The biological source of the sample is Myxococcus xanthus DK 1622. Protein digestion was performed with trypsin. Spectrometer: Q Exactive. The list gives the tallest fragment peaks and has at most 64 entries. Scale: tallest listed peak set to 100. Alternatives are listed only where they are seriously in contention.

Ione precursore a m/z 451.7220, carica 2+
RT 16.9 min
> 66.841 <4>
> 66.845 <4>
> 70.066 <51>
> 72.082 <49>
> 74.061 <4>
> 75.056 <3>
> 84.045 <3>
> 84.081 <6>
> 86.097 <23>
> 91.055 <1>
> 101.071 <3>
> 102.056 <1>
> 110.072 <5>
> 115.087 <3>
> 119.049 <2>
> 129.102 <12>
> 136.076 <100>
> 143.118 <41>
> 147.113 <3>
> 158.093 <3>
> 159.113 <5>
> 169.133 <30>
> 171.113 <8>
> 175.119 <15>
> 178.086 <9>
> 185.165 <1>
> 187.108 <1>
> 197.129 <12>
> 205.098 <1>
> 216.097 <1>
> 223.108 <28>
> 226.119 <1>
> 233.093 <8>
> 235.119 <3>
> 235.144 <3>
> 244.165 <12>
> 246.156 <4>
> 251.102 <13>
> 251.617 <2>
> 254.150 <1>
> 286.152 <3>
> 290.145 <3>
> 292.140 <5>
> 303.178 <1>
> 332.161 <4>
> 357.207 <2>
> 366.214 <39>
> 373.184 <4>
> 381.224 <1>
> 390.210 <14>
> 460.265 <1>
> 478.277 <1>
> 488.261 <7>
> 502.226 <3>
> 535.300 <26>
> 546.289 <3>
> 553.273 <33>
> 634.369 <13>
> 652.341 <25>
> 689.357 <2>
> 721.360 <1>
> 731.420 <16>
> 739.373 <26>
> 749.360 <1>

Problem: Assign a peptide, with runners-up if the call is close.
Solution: YSVYSQR
Probability correct: 99%
Next best: none found

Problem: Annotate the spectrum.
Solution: 175.119 y1, 303.178 y2, 390.210 y3, 553.273 y4, 652.341 y5, 739.373 y6, 251.102 b2, 158.093 y1-17, 286.152 y2-17, 373.184 y3-17, 721.360 y6-18, 233.093 b2-18, 332.161 b3-18, 223.108 a2, 159.113 internal SV-28, 187.108 internal SV, 216.097 internal SQ, 72.082 Imm-V, 84.045 Imm-Q-17, 101.071 Imm-Q, 136.076 Imm-Y
Apparently also in the isolation window: GIPVGPHPK [z=2] - 147.113 y1, 171.113 b2, 244.165 y2, 381.224 y3, 478.277 y4, 535.300 y5, 634.369 y6, 731.420 y7